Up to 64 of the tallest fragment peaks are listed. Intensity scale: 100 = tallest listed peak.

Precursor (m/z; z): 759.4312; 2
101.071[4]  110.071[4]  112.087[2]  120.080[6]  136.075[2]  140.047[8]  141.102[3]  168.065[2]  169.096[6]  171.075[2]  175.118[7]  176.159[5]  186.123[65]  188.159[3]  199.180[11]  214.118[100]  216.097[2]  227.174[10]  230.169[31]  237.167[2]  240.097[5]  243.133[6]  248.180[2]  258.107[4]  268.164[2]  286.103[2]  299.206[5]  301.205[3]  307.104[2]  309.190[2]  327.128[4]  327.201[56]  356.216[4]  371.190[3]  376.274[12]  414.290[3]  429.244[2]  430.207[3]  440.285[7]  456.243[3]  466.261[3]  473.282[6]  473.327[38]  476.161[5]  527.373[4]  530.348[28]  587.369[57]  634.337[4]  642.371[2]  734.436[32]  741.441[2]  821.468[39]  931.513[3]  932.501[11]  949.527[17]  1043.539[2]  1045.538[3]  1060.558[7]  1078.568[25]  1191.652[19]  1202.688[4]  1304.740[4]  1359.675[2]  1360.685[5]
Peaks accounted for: 376.274 -> y1 +K(tmt), 473.327 -> y2 +P, 530.348 -> y3 +G, 587.369 -> y4 +G, 734.436 -> y5 +F, 821.468 -> y6 +S, 949.527 -> y7 +Q, 1078.568 -> y8 +E, 1191.652 -> y9 +I, 1304.740 -> y10 +I, 214.118 -> b2 +NV, 327.201 -> b3 +I, 440.285 -> b4 +I, 931.513 -> y7-H2O, 932.501 -> y7-NH3, 466.261 -> y7-H2O++, 1060.558 -> y8-H2O, 309.190 -> b3-H2O, 186.123 -> a2, 299.206 -> a3, 199.180 -> II-CO internal, 216.097 -> QS internal, 227.174 -> II internal, 240.097 -> EQ-H2O internal, 243.133 -> IE internal, 258.107 -> EQ internal, 356.216 -> IIE internal, 371.190 -> IEQ internal, 101.071 -> imm Q, 120.080 -> imm F, 230.169 -> whole tag
Leading candidate: NVIIEQSFGGPK(tmt)
Estimated probability: 0.99
Lower-ranked matches: none close
Modified residues: a TMT 6/10/11-plex tag on K12
Monoisotopic mass: 1516.8452 Da
Error: +1.7 ppm
Backbone bonds with an ion: 10 of 11
From protein: Heat shock protein 60 (NEMVEDRAFT_v1g178049, A7RHS7)
Residues: 71-82
Taxon: Nematostella vectensis
Observed mass: 1516.848 Da

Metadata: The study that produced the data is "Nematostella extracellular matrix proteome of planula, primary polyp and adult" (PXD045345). The material is from Nematostella vectensis. Recorded for this sample: material: decellularized mesoglea (extracellular matrix). Peptides were produced with trypsin as the protease. Acquisition was done on Q Exactive.